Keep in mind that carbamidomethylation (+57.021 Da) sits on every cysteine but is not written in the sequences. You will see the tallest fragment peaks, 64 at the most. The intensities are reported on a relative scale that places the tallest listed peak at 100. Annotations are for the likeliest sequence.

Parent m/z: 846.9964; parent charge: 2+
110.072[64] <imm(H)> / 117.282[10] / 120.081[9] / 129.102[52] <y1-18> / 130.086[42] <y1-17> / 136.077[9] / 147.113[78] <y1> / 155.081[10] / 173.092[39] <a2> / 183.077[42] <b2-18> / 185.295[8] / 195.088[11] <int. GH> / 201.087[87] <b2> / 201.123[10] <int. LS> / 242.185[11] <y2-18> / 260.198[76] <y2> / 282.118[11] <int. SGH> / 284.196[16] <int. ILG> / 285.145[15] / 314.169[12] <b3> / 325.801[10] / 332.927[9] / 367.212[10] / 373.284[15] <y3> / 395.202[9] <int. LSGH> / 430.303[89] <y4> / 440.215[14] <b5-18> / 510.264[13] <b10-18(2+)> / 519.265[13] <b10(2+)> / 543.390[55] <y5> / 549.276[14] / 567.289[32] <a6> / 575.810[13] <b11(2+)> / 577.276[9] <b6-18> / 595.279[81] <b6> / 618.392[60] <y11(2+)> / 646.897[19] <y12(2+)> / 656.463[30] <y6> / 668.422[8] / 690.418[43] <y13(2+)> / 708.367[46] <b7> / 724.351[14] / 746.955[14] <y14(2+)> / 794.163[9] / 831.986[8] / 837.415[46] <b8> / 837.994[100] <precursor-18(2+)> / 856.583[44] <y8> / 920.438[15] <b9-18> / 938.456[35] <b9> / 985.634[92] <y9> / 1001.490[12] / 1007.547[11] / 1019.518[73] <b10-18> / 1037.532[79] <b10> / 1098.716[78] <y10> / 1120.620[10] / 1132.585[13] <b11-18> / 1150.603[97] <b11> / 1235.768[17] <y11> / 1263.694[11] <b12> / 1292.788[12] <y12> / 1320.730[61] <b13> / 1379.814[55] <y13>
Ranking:
1) (+42.01)-SALSGHLETVILGLLK (moderate, 80%)

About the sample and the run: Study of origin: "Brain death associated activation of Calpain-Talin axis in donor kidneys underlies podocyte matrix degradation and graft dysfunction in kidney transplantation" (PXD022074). Origin (species): Homo sapiens. Sample conditions: run type: fraction series; material: kidney cortex biopsy, pooled; fraction: gel slice 16. Enzyme used for proteolysis: trypsin. Instrument of acquisition: Q Exactive HF.